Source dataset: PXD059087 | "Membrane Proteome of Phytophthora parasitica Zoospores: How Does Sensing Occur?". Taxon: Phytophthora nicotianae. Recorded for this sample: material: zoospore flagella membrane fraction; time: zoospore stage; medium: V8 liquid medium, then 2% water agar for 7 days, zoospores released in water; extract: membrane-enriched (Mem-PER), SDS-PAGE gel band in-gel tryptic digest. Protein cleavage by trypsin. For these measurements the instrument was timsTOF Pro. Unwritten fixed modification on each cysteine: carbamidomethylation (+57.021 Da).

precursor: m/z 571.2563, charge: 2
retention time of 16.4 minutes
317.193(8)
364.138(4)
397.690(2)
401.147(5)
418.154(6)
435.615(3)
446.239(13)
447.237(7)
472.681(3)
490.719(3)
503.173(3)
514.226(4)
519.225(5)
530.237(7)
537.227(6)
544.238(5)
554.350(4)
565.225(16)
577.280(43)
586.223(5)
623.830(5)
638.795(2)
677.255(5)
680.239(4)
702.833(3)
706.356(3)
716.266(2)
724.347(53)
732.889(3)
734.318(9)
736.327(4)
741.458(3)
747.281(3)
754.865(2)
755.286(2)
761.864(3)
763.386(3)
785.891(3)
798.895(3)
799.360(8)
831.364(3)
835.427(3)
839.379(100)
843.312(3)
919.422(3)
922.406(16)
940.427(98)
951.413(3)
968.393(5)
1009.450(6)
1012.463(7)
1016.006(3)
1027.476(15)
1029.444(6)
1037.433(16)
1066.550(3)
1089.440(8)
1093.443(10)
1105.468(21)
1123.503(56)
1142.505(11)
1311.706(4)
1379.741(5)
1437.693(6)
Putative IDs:
1. NSTDFMEAAR | confident
Molecular formula: C46H72N14O18S | Calculated mass: 1140.4870 Da | Precursor error: +9.7 ppm | Cleavages seen: 7 of 9 | Observed mass: 1140.498 Da
Peak annotations: 317.193 is y3, 418.154 is b4, 446.239 is y4, 514.226 is y9++, 565.225 is b5, 577.280 is y5, 724.347 is y6, 839.379 is y7, 922.406 is y8-H2O, 940.427 is y8, 1009.450 is y9-H2O